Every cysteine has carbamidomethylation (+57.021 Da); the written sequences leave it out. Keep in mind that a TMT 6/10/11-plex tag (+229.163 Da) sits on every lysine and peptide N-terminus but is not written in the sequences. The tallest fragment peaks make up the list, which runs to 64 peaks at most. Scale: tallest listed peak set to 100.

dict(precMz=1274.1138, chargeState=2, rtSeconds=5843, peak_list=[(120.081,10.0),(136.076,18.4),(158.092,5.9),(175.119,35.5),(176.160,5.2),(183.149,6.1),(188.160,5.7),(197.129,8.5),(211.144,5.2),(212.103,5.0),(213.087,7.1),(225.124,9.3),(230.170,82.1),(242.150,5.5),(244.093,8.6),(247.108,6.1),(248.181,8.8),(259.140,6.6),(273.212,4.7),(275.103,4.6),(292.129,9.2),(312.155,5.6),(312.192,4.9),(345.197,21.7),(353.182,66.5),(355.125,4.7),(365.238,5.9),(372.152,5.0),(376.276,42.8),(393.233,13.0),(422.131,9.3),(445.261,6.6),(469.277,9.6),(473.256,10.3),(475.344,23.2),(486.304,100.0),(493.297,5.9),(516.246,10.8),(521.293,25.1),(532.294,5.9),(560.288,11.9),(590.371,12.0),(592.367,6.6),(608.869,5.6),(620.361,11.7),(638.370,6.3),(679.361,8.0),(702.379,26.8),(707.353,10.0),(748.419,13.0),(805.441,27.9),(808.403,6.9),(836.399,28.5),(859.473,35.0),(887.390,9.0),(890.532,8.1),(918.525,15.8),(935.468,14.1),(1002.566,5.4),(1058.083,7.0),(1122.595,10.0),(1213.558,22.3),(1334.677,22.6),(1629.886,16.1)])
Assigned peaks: 120.081 (imm F), 136.076 (imm Y), 158.092 (y1-NH3), 175.119 (y1), 230.170 (intact tag), 259.140 (y2-NH3), 312.155 (int PDV), 312.192 (int PLT), 345.197 (b1), 445.261 (a2), 469.277 (y4-NH3), 473.256 (b2), 486.304 (y4), 532.294 (a3), 560.288 (b3), 679.361 (a4), 707.353 (b4), 808.403 (a5), 836.399 (b5), 935.468 (b6), 1122.595 (y9), 1213.558 (b8), 1334.677 (y11)
Candidate: DQSFEVYDPDVFFQDPLTR
How sure: high, 99%
PTMs: only the fixed ones; Calculated mass: 2546.2168 Da; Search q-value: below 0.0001; Protein: SnoaL-like domain-containing protein (Synpcc7942_1258, Q31NT1); Species: Synechococcus elongatus

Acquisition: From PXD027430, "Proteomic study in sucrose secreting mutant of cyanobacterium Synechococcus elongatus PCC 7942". Sample species: Synechococcus elongatus PCC 7942 = FACHB-805. Experimental condition: strain: PCC 7942. Protease for the digest: trypsin. MS used: Q Exactive HF.